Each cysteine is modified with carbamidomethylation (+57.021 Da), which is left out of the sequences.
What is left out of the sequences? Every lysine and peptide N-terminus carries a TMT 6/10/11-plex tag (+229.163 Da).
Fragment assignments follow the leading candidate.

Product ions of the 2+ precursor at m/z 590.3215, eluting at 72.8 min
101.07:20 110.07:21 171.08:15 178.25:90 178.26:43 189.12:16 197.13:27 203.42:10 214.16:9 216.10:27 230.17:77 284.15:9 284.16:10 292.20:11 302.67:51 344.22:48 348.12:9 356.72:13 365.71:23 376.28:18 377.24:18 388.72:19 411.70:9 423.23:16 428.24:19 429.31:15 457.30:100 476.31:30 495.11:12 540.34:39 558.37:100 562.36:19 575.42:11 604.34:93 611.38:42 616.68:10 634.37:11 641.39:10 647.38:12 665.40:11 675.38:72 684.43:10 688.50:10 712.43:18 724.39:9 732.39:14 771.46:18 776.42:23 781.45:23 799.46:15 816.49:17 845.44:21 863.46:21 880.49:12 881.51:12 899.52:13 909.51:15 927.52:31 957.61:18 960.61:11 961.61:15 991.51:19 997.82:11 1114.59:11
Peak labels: 101.07: imm Q; 189.12: y2; 230.17: whole tag; 344.22: b1; 429.31: a2; 457.30: b2; 540.34: b3-CH4SO; 604.34: b3; 611.38: b4-CH4SO; 647.38: a4; 675.38: b4; 712.43: b5-CH4SO; 776.42: b5; 799.46: b6-CH4SO; 845.44: b6-H2O; 863.46: b6; 927.52: b7-CH4SO; 991.51: b7
Top hit: NLM(ox)ATSQIG
Posterior probability: 99%
Modified residues: oxidation on M3
Chemical formula: C46[13C]4H87N12[15N]O17S
Error: +9.9 ppm
Explained intensity: 43%
Species: Desulfitobacterium hafniense
Cleavage: one end was not made by the enzyme

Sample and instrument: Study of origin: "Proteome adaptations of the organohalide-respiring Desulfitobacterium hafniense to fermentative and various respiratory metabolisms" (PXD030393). Source organism: Desulfitobacterium hafniense DCB-2. Conditions of this sample: strain: DCB-2; material: cells; extract: OFF-Gel peptide fraction; fraction: 03. Peptides were generated by digestion with trypsin. Instrument and fragmentation method: Orbitrap Fusion Lumos, HCD.